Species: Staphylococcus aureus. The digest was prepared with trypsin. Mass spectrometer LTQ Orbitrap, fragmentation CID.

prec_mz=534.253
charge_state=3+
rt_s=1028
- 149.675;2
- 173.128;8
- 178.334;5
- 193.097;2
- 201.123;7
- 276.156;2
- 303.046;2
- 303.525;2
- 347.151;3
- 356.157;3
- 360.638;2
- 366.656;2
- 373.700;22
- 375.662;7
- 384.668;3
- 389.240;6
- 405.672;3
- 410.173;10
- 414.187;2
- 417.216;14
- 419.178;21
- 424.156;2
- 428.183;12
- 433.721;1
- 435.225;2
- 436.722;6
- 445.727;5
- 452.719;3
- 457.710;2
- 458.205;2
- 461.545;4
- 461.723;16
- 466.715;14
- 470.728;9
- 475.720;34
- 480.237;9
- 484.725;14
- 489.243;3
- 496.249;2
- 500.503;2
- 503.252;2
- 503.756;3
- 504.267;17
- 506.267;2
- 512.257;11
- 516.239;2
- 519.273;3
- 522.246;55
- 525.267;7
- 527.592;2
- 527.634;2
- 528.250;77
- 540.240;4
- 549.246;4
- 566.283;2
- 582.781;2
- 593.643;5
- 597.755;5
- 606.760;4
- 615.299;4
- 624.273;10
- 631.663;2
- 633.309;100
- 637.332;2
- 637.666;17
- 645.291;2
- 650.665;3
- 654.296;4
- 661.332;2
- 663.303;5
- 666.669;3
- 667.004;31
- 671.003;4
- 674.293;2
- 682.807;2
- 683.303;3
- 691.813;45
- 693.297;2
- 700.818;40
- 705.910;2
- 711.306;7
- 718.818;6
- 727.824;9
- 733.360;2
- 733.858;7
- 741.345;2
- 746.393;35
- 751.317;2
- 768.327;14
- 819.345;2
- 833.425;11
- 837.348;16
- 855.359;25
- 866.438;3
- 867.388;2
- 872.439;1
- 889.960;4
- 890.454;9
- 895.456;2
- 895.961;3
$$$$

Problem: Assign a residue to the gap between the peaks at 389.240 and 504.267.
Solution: Peak-to-peak difference 115.027; matches aspartate (D), residue mass 115.027.

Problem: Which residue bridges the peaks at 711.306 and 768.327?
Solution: Gap of 57.021 observed, consistent with residue mass 57.021 for glycine (G).

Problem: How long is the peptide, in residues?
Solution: Peptide length = 16 residues.

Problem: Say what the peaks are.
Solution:
173.128 a2
201.123 b2
276.156 y2
347.151 b8-18^2+
356.157 b8^2+
373.700 y6^2+
375.662 b9-18^2+
384.668 b9^2+
389.240 y3
417.216 y7^2+
419.178 b10-18^2+
428.183 b10^2+
436.722 y8-18^2+
445.727 y8^2+
475.720 b11-18^2+
480.237 y9-18^2+
484.725 b11^2+
489.243 y9^2+
504.267 y4
528.250 prec-18^3+
540.240 b12-18^2+
549.246 b12^2+
597.755 b13-18^2+
606.760 b13^2+
615.299 y5-18
624.273 b7
633.309 y5
654.296 b14-18^2+
663.303 b14^2+
691.813 y14-18^2+
693.297 b8-18
700.818 y14^2+
711.306 b8
718.818 b15-18^2+
727.824 b15^2+
741.345 y15-18^2+
746.393 y6
768.327 b9
833.425 y7
837.348 b10-18
855.359 b10
872.439 y8-18
890.454 y8

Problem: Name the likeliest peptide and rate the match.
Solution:
1. TVGHGGDSGSIEDLEK, 0.99